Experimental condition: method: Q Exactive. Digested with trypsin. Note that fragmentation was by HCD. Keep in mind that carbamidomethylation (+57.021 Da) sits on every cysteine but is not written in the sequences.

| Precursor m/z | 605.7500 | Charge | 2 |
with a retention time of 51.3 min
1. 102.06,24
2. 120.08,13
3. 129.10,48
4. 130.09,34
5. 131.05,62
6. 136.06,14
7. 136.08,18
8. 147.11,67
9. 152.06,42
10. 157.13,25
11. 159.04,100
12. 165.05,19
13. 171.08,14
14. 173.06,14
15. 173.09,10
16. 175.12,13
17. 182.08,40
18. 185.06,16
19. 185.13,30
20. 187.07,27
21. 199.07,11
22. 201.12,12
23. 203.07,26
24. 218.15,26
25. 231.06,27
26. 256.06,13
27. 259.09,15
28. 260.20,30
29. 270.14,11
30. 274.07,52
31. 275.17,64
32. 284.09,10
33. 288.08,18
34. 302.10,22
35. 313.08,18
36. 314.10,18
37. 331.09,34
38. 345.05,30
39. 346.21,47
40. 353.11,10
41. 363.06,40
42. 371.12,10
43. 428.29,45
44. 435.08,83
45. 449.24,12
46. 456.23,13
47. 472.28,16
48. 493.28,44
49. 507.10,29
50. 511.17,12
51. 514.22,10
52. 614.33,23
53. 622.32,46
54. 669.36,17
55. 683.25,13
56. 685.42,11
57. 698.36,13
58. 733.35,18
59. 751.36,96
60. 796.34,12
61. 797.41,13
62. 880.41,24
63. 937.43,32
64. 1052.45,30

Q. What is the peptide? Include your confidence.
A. [+43.0058]-DDGEEEFAGAK
ID confidence: 0.99

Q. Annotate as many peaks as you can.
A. 159.04: b(1), 751.36: y(7), 147.11: y(1), 275.17: y(3), 131.05: a(1), 274.07: b(2), 129.10: y(1)-H2O, 346.21: y(4), 622.32: y(6), 493.28: y(5), 331.09: b(3), 130.09: y(1)-NH3, 937.43: y(9), 1052.45: y(10), 187.07: GE internal, 218.15: y(2), 880.41: y(8), 102.06: immonium E, 302.10: DGE internal, 733.35: y(7)-H2O, 313.08: b(3)-H2O, 259.09: EE internal, 173.06: DG internal, 256.06: b(2)-H2O, 120.08: immonium F, 201.12: y(2)-NH3, 284.09: DGE-H2O internal

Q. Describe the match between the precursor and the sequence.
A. That is an error of +5.7 ppm, since the calculated m/z is 605.7466.

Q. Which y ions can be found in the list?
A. y1, y2, y3, y4, y5, y6, y7, y8, y9 and y10.

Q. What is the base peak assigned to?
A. What appears at m/z 159.04 is b(1), namely the first residue (D), charge 1+.

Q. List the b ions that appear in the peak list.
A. b1, b2 and b3.